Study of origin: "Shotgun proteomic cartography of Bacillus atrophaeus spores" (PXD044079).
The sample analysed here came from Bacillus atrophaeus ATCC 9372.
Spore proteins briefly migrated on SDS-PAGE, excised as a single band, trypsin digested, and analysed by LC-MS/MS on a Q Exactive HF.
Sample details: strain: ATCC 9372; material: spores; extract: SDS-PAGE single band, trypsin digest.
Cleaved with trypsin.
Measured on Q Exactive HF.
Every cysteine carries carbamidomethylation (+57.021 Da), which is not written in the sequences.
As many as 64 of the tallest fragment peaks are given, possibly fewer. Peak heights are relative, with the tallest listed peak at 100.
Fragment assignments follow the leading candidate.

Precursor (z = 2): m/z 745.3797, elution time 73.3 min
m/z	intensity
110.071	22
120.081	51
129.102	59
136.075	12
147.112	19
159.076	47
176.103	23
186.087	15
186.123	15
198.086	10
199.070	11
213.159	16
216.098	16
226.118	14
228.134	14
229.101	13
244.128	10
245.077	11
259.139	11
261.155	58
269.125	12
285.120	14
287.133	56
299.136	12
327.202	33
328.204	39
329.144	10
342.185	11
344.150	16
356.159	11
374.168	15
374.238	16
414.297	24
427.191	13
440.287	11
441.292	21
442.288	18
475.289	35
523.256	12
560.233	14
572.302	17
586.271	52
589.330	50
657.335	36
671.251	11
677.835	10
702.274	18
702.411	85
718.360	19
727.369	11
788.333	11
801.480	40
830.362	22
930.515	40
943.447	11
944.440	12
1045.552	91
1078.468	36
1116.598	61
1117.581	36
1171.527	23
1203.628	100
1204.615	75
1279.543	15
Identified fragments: [(147.112, "y1"), (261.155, "y2"), (374.238, "y3"), (475.289, "y4"), (589.330, "y5"), (702.411, "y6"), (801.480, "y7"), (930.515, "y8"), (1045.552, "y9"), (1116.598, "y10"), (1203.628, "y11"), (159.076, "b2"), (287.133, "b3"), (374.168, "b4"), (560.233, "b6"), (788.333, "b8"), (129.102, "y1-H2O"), (244.128, "y2-NH3"), (572.302, "y5-NH3"), (657.335, "y12-H2O++"), (269.125, "b3-H2O"), (356.159, "b4-H2O"), (427.191, "b5-H2O"), (671.251, "b7-H2O"), (259.139, "a3"), (186.087, "internal GQ"), (198.086, "internal QS-H2O"), (213.159, "internal VL"), (216.098, "internal QS"), (228.134, "internal LN"), (245.077, "internal DE"), (327.202, "internal VLN")]
What it could be:
#1 TGQSADEVLNTLNK | 0.99
PTMs: none | Precursor mass error: +1.9 ppm | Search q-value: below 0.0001 | Source protein: Acetate kinase (ackA, A0ABN3ZCA5) | Location: 255-268 | Taxon: Bacillus atrophaeus